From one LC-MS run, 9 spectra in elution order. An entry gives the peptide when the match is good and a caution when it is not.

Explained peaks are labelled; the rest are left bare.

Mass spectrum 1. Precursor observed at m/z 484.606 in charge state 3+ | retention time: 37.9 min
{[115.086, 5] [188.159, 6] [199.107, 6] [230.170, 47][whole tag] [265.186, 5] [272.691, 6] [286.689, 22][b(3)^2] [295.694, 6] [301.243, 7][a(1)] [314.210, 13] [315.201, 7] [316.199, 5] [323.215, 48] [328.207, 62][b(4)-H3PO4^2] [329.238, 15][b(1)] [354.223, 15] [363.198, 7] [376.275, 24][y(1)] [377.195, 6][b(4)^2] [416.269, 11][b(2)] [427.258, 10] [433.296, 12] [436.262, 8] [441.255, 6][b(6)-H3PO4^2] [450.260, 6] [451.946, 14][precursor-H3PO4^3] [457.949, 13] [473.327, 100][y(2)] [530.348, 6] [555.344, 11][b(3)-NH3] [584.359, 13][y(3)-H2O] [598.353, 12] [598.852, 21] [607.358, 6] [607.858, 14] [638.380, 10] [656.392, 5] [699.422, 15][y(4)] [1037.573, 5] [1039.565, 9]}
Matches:
* (+229.16)-VSRT(+79.97)PEPK(+229.16) (prob. 99%)
Protein: Serine/arginine repetitive matrix protein 1 (SRRM1, Q8IYB3)

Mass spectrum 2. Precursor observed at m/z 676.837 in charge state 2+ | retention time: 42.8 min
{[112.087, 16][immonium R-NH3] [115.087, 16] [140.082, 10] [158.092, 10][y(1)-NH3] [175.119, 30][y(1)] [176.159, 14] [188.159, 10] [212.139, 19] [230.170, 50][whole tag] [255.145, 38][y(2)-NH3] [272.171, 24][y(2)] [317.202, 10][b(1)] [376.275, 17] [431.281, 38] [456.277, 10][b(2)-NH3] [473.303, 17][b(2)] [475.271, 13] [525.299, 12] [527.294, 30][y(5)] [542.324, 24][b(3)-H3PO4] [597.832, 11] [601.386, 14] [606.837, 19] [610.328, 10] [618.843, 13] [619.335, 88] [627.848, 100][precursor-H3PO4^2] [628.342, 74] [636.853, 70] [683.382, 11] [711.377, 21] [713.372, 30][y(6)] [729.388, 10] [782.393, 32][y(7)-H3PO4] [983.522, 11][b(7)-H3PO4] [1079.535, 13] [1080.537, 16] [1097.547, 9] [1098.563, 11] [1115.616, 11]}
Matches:
* (+229.16)-SRS(+79.97)WPASPR (prob. 99%)
Protein: Prostate tumor-overexpressed gene 1 protein (PTOV1, Q86YD1)

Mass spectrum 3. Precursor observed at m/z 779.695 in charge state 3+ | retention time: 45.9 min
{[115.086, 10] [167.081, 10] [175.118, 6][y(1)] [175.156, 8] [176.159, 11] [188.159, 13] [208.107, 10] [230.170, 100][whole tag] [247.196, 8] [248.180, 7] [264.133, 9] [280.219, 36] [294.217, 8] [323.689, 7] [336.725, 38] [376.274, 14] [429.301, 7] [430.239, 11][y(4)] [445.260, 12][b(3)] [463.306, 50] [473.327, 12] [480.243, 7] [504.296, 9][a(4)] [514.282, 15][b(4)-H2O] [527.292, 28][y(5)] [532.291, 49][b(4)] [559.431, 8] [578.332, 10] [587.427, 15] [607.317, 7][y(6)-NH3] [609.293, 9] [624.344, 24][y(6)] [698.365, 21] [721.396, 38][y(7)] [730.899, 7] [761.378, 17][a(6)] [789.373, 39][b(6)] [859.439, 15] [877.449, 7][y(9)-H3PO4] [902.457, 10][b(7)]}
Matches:
* (+229.16)-AGSSPC(+57.02)LGSSSAASS(+79.97)PPPPASR (prob. 65%)
* (+229.16)-AGSSPC(+57.02)LGSSSAAS(+79.97)SPPPPASR (prob. 15%)
Protein: Helicase SRCAP (SRCAP, Q6ZRS2)

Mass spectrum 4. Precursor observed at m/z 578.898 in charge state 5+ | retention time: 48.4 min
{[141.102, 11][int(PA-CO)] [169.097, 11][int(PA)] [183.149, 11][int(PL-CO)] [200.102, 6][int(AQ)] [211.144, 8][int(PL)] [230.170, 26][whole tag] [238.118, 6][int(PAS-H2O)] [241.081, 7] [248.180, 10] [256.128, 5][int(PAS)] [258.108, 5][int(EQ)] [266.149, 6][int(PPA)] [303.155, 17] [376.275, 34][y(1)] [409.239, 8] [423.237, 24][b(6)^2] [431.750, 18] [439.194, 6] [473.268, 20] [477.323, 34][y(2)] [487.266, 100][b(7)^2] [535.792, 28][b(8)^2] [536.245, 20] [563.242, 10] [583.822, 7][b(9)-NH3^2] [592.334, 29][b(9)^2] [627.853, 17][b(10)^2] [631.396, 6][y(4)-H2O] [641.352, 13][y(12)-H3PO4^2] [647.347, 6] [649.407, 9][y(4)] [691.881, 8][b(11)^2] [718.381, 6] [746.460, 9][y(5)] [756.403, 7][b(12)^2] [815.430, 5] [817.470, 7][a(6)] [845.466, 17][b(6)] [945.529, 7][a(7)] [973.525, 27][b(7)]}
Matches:
* (+229.16)-RATASEQPLAQEPPASGGS(+79.97)PATTK(+229.16) (prob. 70%)
* (+229.16)-RATASEQPLAQEPPAS(+79.97)GGSPATTK(+229.16) (prob. 20%)
Protein: Ladinin-1 (LAD1, O00515)

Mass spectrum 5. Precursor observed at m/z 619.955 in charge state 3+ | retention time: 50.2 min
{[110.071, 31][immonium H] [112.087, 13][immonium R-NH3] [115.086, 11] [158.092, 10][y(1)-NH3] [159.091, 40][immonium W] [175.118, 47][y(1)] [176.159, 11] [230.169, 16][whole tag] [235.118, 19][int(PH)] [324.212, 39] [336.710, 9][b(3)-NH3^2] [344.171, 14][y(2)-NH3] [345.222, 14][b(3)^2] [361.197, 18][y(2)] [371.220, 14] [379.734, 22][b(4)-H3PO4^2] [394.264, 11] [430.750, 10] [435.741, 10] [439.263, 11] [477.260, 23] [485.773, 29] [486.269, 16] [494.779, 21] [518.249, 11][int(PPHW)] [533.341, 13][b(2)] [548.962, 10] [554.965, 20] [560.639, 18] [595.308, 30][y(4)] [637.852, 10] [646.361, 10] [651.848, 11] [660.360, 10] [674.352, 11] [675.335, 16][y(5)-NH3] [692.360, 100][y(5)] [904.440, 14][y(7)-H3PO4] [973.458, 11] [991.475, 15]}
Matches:
* (+229.16)-FRRS(+79.97)ET(+79.97)PPHWR (prob. 99%)
Protein: Peptidyl-prolyl cis-trans isomerase G (PPIG, Q13427)

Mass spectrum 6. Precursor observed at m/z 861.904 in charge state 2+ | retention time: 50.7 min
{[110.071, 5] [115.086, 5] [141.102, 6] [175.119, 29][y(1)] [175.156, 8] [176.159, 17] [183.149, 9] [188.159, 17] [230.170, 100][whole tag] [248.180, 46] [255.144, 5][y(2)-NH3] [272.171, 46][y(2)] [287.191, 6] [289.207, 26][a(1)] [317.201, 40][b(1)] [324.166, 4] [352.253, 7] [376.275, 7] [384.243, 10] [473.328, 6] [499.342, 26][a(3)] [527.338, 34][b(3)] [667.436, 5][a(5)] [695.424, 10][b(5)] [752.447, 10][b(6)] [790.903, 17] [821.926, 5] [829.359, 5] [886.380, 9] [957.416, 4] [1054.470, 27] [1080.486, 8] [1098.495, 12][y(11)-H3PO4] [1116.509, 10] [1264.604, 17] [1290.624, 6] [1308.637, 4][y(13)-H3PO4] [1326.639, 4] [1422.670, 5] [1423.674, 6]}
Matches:
* (+229.16)-SPLPAGPSSC(+57.02)TS(+79.97)PR (prob. 70%)
* (+229.16)-SPLPAGPS(+79.97)SC(+57.02)TSPR (prob. 5%)
* (+229.16)-SPLPAGPSS(+79.97)C(+57.02)TSPR (prob. 5%)
Protein: Isoform 2 of Synaptopodin (SYNPO, Q8N3V7-2)

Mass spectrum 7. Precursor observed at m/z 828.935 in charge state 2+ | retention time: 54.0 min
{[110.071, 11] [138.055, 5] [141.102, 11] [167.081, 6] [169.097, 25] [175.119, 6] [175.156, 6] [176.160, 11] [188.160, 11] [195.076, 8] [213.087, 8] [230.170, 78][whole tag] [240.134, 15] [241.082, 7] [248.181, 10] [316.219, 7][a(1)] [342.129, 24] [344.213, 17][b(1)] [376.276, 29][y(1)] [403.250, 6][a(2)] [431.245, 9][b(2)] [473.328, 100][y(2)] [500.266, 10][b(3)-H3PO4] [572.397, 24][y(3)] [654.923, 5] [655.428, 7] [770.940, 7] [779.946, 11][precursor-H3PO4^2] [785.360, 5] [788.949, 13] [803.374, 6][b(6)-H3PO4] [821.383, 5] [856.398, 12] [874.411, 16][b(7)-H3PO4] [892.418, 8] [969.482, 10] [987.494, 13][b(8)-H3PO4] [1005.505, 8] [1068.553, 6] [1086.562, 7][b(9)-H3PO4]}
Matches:
* (+229.16)-NSS(+79.97)SESAIVPK(+229.16) (prob. 55%)
* (+229.16)-NSSSES(+79.97)AIVPK(+229.16) (prob. 25%)
* (+229.16)-NSSS(+79.97)ESAIVPK(+229.16) (prob. 15%)
Protein: Intermembrane lipid transfer protein VPS13D (VPS13D, Q5THJ4)

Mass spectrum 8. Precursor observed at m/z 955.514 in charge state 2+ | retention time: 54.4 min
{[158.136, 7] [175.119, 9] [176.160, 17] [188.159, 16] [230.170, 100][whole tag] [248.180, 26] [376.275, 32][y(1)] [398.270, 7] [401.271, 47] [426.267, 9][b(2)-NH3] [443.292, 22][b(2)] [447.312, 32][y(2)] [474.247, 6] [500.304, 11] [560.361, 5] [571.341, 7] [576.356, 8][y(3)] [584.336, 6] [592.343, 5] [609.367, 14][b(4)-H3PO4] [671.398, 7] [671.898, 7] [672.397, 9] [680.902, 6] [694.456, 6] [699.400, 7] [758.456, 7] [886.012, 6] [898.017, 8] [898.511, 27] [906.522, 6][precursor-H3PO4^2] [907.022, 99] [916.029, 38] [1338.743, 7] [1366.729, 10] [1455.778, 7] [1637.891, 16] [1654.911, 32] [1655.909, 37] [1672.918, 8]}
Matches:
* (+229.16)-GRPS(+79.97)LTGENLEAK(+229.16) (prob. 70%)
* (+229.16)-GRPSLT(+79.97)GENLEAK(+229.16) (prob. 20%)
Protein: Uncharacterized protein KIAA1671 (KIAA1671, Q9BY89)

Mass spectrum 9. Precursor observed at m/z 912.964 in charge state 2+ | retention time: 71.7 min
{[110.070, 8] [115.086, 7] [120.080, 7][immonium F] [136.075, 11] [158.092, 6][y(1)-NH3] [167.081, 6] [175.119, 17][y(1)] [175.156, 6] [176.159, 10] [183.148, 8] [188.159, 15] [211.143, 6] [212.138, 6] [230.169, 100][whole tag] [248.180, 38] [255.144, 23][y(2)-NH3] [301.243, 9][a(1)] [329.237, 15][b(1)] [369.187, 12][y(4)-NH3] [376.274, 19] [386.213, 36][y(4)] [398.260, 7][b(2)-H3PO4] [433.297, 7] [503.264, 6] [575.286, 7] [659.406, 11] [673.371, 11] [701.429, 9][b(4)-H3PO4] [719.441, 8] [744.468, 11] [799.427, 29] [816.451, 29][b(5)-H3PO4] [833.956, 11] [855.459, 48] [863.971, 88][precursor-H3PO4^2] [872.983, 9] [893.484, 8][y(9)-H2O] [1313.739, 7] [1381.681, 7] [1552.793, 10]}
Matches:
* (+229.16)-VS(+79.97)FRDPLVSEGGPR (prob. 85%)
Protein: Prickle planar cell polarity protein 3 (PRICKLE3, O43900)

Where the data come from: The sample was obtained from Homo sapiens. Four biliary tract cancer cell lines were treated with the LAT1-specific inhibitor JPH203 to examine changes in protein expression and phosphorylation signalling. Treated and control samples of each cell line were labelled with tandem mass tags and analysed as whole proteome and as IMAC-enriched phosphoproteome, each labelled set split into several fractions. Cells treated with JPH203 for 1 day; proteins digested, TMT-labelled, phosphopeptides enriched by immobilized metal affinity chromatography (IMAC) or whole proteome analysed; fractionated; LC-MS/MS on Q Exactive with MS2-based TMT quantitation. Sample conditions: strain: KKU-213; material: biliary tract cancer cells; extract: IMAC phosphopeptide enrichment. The peptides come from proteins digested with trypsin. Spectrometer: Q Exactive.